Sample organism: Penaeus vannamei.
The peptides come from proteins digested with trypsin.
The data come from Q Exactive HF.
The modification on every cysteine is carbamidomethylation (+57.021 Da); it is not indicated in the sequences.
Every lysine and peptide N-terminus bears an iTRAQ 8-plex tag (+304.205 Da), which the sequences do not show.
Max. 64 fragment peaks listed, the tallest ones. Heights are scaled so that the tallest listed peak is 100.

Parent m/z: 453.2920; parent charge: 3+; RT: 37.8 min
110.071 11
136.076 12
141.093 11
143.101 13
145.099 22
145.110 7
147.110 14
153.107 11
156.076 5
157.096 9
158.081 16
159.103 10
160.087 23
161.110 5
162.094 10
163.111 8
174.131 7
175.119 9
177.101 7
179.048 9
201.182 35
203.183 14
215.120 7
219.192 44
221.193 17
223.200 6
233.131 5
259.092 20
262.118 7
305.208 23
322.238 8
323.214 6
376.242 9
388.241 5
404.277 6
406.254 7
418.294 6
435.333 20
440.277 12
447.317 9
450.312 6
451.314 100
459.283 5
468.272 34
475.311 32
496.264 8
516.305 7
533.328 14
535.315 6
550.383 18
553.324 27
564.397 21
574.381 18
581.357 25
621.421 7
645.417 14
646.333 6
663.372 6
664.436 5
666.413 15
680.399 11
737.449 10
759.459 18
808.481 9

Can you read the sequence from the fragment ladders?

The 3+ precursor at m/z 453.2920 corresponds to a neutral mass of 1356.854 Da.

Starting from water plus a proton (19.018), the y series reads from the C-terminus:
y1 451.314: +432.296 = K(+304.21)
y2 550.383: +99.069 = V
y3 621.421: +71.038 = A
The gap from the last y ion to the whole peptide (MH+) is 736.44, which corresponds to an unassigned stretch

b series (read from the N-terminus; start 1.007, a proton):
b1 406.254: +405.247 = T with the terminal +304.21
b2 553.324: +147.070 = F
b3 666.413: +113.089 = L/I
b4 737.449: +71.036 = A
b5 808.481: +71.032 = A
From the final b ion to the full peptide (MH+, water subtracted): 531.37 = possibly K(+304.21) + V (order not shown)

The peptide assignment is TFIAAVK, for which the calculated mass is 1356.859 Da. These steps cannot tell L from I.

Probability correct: 0.99
Identified fragments: {"406.25": "b1", "451.31": "y1", "535.32": "b2-H2O", "550.38": "y2", "553.32": "b2", "621.42": "y3", "666.41": "b3", "737.45": "b4", "808.48": "b5"}